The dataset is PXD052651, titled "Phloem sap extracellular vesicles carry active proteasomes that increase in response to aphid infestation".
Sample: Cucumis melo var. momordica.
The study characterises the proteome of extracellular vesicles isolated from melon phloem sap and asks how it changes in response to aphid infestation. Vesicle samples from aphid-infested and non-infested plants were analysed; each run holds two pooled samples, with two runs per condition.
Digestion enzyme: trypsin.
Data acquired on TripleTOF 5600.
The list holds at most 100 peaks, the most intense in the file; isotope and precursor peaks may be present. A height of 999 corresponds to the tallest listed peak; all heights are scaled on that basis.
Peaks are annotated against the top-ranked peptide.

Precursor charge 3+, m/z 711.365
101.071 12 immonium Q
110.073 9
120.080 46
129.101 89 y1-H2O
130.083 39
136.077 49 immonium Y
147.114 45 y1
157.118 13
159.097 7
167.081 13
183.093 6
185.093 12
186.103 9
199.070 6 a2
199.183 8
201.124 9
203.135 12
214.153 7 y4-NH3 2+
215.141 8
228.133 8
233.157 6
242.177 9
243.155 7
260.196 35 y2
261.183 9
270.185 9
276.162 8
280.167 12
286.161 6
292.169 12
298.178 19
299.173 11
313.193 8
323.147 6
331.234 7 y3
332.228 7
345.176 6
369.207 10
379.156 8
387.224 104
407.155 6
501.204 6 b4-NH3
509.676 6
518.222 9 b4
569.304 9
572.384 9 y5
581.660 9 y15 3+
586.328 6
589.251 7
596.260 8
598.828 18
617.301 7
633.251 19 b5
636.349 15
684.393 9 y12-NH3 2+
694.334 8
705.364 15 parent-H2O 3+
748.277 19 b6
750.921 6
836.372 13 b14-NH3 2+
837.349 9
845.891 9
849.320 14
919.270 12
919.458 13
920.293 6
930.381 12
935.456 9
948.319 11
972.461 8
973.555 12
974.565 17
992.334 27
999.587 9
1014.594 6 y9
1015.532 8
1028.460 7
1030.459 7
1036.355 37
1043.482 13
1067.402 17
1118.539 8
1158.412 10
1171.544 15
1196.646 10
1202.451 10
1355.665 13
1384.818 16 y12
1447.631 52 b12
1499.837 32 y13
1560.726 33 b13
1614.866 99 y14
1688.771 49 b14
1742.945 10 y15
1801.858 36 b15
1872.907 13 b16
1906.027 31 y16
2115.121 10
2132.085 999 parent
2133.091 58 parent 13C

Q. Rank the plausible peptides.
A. [-17.0265]-QDYKDDITREEAIQLALK, probability 99%